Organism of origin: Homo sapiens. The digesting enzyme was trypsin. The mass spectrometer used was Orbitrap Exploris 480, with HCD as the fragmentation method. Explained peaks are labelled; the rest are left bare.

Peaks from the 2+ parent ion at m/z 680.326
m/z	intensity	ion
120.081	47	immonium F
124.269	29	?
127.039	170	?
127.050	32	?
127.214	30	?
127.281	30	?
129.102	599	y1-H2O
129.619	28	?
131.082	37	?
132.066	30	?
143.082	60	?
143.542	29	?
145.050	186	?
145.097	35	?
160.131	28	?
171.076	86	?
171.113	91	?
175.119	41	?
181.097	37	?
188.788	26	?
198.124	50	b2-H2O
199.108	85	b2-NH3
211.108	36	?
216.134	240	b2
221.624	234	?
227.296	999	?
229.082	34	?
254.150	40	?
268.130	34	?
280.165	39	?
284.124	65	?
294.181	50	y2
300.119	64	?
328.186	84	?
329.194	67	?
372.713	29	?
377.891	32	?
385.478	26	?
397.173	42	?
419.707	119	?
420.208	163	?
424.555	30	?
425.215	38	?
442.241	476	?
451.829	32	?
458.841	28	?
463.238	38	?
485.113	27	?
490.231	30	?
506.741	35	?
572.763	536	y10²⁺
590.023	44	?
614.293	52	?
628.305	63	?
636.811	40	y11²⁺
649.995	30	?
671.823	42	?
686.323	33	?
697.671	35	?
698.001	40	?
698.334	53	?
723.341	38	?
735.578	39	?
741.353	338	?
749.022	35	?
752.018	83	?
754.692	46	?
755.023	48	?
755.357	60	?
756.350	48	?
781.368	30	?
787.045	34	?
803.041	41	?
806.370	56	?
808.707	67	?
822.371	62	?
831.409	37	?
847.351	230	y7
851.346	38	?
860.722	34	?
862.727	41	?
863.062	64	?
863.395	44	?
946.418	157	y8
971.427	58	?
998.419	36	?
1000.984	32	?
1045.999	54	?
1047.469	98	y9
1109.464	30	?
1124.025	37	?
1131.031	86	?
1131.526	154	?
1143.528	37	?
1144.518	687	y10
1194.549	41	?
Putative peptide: SKPTVSSSM[+31.9898]EFK 0.90
Protein match: Apolipoprotein B-100 (APOB, P04114)
Taxon: Homo sapiens
Observed mass: 1358.637 Da
Order not shown by the fragments: S6-E10, F11-K12